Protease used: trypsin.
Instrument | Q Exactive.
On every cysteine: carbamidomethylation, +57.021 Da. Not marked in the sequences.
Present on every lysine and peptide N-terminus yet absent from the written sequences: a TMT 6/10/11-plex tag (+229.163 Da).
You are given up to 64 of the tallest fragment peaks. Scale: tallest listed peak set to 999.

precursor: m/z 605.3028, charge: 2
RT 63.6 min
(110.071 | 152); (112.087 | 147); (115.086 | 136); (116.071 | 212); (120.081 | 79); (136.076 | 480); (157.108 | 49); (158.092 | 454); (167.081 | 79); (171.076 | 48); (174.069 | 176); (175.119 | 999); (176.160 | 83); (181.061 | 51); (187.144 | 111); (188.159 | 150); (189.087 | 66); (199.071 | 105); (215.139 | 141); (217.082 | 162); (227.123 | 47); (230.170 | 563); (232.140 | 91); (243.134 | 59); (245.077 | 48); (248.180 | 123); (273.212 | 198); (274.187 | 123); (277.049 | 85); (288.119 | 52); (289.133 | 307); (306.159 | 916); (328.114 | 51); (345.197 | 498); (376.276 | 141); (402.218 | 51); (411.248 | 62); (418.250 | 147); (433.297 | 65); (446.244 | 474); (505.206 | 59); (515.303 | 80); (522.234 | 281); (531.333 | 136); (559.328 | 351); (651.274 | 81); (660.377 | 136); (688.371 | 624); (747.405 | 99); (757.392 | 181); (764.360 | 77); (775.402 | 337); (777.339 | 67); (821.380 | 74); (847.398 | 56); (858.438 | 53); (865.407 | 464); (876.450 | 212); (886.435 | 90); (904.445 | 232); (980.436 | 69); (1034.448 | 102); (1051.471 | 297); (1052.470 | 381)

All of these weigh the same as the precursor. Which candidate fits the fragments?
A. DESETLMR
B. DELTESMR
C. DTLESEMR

Option C. b and y ions matched to peaks: 5 for A, 7 for B and 12 for C.

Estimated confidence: high
Matched peaks: immonium R-17 at 112.087 | y1-18 at 157.108 | y1-17 at 158.092 | y1 at 175.119 | internal TL-28 at 187.144 | internal ES-28 at 189.087 | internal ES-18 at 199.071 | internal TL at 215.139 | internal ES at 217.082 | tag ion at 230.170 | internal LE at 243.134 | y2-17 at 289.133 | y2 at 306.159 | b1 at 345.197 | a2 at 418.250 | b2 at 446.244 | y4-17 at 505.206 | y4 at 522.234 | a3 at 531.333 | b3 at 559.328 | y5 at 651.274 | a4 at 660.377 | b4 at 688.371 | a5 at 747.405 | b5-18 at 757.392 | y6 at 764.360 | b5 at 775.402 | y7-18 at 847.398 | y7 at 865.407 | a6 at 876.450 | b6-18 at 886.435 | b6 at 904.445